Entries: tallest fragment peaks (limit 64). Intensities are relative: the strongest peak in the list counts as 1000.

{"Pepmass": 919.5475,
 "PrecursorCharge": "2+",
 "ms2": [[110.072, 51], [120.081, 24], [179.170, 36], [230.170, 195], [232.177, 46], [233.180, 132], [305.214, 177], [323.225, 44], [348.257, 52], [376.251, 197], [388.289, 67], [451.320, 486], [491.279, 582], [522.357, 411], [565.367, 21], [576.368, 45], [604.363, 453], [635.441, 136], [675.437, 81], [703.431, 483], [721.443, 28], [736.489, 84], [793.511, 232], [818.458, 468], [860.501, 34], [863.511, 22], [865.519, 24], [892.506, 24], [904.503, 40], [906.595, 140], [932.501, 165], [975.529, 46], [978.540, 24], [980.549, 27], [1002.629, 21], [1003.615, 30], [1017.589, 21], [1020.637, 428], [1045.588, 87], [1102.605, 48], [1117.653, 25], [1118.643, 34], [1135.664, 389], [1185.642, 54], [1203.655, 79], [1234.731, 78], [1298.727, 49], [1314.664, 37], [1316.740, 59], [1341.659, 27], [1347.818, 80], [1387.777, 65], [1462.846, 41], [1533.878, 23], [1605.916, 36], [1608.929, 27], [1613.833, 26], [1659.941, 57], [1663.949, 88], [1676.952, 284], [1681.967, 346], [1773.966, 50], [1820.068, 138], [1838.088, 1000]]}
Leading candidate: [+304.2071]-ADLVN[+0.9840]NLGTIAK[+304.2071]
Match confidence: almost certain
Lower-ranked matches: n/a
Modified residues: a TMTpro tag on the N-terminus, deamidation on N5 and a TMTpro tag on K12
Chemical formula: C69[13C]14H142N16[15N]4O25
Theoretical neutral mass: 1837.0806 Da
Bond coverage: 11 of 11
Measured neutral mass: 1837.080 Da
Peak annotations: 305.21 (whole tag), 348.26 (a1), 376.25 (b1), 451.32 (y1), 491.28 (b2), 522.36 (y2), 576.37 (a3), 604.36 (b3), 635.44 (y3), 675.44 (a4), 703.43 (b4), 736.49 (y4), 793.51 (y5), 818.46 (b5), 904.50 (a6), 906.60 (y6), 932.50 (b6), 1002.63 (y7-H2O), 1003.62 (y7-NH3), 1017.59 (a7), 1020.64 (y7), 1045.59 (b7), 1102.61 (b8), 1117.65 (y8-H2O), 1118.64 (y8-NH3), 1135.66 (y8), 1185.64 (b9-H2O), 1203.66 (b9), 1234.73 (y9), 1298.73 (b10-H2O), 1316.74 (b10), 1347.82 (y10), 1387.78 (b11), 1462.85 (y11), 1838.09 (precursor)

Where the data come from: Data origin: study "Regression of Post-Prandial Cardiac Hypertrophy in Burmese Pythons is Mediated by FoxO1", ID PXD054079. The sample was sourced from Python bivittatus. Sample details: material: heart ventricle tissue; mixed: pooled feeding timepoints (TMT multiplex). Digestion was done with trypsin. The mass spectrometer was Q Exactive HF-X. These are deconvoluted peaks, so an ion of higher charge, the precursor included, can appear at its 1+ m/z.